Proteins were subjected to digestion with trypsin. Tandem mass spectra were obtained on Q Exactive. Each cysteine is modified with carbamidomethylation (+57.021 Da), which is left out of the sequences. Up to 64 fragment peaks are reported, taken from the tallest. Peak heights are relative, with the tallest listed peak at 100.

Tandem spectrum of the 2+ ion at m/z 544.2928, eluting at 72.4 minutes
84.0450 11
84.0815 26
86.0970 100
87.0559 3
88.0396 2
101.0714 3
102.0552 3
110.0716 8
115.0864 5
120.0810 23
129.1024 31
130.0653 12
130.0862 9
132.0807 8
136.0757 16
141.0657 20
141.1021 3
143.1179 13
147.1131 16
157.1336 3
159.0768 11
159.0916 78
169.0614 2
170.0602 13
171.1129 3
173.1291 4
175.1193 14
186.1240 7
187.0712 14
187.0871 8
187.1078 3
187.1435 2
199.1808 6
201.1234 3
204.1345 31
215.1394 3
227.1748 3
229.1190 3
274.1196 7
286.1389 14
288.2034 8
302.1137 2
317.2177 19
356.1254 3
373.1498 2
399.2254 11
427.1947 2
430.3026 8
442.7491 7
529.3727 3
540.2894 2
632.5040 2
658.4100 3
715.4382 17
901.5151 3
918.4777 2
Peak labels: 147.1131 y(1) +K | 204.1345 y(2) +G | 317.2177 y(3) +I | 430.3026 y(4) +L | 529.3727 y(5) +V | 658.4100 y(6) +E | 715.4382 y(7) +G | 901.5151 y(8) +W | 187.0712 b(2) +AD | 373.1498 b(3) +W | 129.1024 y(1)-H2O | 130.0862 y(1)-NH3 | 186.1240 y(2)-H2O | 187.1078 y(2)-NH3 | 442.7491 y(8)-NH3^2 | 169.0614 b(2)-H2O | 159.0768 a(2) | 143.1179 int(IG-CO) | 171.1129 int(IG) | 199.1808 int(LI-CO) | 201.1234 int(EV-CO) | 227.1748 int(LI) | 229.1190 int(EV) | 274.1196 int(DW-CO) | 286.1389 int(GEV) | 302.1137 int(DW) | 399.2254 int(GEVL) | 84.0450 immonium E-H2O | 84.0815 immonium K-NH3 | 86.0970 immonium L/I | 88.0396 immonium D | 102.0552 immonium E | 159.0916 immonium W
Call: ADWGEVLIGK 99%
Modifications: none
Mass error: +0.1 ppm
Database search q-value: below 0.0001
Precursor neutral mass: 1086.571 Da
Residues whose order the peaks leave open: A1-D2